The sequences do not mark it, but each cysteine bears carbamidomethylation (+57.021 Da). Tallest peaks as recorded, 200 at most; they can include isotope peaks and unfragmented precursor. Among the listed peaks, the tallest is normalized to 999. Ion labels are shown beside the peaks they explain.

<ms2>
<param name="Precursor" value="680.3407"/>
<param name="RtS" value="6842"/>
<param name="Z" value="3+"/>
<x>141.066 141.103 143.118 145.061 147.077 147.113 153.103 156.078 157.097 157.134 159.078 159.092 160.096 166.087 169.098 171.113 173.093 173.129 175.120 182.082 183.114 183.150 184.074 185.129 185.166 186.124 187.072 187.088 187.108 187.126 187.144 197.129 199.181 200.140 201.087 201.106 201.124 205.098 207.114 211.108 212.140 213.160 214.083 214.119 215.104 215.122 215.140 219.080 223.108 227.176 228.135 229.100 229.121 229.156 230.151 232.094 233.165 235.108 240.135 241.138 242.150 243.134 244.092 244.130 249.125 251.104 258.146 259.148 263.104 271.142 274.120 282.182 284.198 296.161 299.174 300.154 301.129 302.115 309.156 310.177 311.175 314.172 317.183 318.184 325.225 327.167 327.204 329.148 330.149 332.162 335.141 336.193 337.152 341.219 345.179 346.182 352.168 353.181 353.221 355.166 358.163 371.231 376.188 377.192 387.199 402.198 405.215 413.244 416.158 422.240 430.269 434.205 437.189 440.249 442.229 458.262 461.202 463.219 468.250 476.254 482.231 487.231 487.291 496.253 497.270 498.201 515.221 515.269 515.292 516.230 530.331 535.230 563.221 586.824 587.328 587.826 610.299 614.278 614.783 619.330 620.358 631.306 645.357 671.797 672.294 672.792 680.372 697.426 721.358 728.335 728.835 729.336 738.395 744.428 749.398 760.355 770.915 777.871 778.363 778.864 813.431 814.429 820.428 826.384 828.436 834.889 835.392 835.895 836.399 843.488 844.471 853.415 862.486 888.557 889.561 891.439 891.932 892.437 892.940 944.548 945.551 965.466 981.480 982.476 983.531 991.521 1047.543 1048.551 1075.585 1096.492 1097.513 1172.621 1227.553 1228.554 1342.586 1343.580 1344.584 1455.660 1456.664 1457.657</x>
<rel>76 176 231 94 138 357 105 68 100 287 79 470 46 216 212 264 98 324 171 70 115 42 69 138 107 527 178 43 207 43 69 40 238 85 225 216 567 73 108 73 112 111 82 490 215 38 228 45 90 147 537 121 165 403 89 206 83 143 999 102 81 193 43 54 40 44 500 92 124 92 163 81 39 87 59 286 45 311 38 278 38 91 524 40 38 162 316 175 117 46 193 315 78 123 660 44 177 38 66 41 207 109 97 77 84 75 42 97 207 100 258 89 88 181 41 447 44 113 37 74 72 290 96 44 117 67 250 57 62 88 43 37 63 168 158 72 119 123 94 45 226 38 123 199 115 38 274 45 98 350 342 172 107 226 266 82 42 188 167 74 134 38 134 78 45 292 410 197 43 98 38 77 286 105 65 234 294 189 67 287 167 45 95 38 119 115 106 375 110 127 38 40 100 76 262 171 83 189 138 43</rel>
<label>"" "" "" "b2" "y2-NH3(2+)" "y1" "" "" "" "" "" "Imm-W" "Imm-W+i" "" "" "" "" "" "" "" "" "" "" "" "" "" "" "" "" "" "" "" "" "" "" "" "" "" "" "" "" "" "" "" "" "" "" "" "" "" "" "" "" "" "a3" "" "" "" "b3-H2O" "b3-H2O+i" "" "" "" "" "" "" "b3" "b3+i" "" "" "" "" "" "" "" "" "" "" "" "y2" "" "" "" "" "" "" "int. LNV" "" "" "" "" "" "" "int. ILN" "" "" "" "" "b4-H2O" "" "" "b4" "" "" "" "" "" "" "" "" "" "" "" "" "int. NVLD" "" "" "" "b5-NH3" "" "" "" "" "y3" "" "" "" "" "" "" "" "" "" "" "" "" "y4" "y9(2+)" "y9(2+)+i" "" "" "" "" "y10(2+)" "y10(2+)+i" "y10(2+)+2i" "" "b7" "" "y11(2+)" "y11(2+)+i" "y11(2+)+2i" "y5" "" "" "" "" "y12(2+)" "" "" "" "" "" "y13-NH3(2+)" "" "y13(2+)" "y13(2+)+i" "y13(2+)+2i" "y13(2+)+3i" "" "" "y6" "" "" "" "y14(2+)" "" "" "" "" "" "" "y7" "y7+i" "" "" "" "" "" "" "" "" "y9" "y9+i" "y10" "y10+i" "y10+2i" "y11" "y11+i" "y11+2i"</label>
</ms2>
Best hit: GSILNVLDMDQDKNWYK - 99%
Mods: none
Theoretical neutral mass: 2037.9830 Da
Precursor mass error: +8.5 ppm
Matched intensity: 27%
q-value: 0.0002
Protein match: SH3 domain-containing protein (NEMVEDRAFT_v1g229989, A7SE08)
Protein positions: 22-38
Species: Nematostella vectensis
Neutral mass: 2038.000 Da
Order not fixed by the main ion series: G1-S2, M9-D10

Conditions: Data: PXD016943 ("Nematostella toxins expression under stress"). Sample species: Nematostella vectensis. Proteolysis: trypsin. Run on Q Exactive, fragmented with HCD.